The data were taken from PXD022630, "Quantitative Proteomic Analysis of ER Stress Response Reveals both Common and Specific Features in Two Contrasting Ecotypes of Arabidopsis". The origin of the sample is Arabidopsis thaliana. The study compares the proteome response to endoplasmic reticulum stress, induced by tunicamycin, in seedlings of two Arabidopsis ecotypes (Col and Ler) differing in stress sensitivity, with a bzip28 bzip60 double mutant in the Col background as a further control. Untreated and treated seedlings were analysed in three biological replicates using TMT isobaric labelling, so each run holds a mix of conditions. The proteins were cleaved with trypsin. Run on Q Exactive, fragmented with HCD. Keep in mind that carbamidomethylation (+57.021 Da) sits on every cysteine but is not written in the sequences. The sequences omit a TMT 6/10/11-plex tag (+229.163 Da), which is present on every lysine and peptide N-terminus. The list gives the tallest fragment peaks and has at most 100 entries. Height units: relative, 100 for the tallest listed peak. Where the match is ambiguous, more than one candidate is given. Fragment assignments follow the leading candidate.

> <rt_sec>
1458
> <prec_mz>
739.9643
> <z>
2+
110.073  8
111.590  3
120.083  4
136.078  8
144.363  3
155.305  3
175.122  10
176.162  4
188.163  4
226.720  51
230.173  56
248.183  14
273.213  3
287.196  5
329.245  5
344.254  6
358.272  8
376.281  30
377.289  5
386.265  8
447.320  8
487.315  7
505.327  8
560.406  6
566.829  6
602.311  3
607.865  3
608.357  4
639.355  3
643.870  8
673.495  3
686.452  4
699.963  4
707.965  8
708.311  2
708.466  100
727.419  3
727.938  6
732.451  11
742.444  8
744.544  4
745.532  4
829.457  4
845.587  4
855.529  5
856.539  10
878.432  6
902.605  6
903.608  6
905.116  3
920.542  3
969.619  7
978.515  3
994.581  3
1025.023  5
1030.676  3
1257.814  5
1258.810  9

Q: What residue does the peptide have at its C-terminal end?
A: K, lysine.

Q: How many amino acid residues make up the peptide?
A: 10 amino acid residues.

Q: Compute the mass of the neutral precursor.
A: 1477.914 Da, calculated as (m/z − 1.00728) × 2.

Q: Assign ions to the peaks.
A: 376.281 y1 +K; 447.320 y2 +A; 560.406 y3 +L; 673.495 y4 +L; 744.544 y5 +A; 845.587 y6 +T; 287.196 b1 +G; 386.265 b2 +V; 487.315 b3 +T; 742.444 b6-CH4SO; 855.529 b7-CH4SO; 358.272 a2; 707.965 p-CH4SO++; 230.173 intact tag; 377.289 y1 iso1

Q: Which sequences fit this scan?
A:
  GVTM[Oxidation]TALLAK | almost certain

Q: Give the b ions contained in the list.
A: b1, b2 and b3.

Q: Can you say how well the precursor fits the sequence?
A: With a calculated m/z of 739.9545, the error comes to +13.3 ppm.

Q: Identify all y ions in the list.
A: y1, y2, y3, y4, y5 and y6.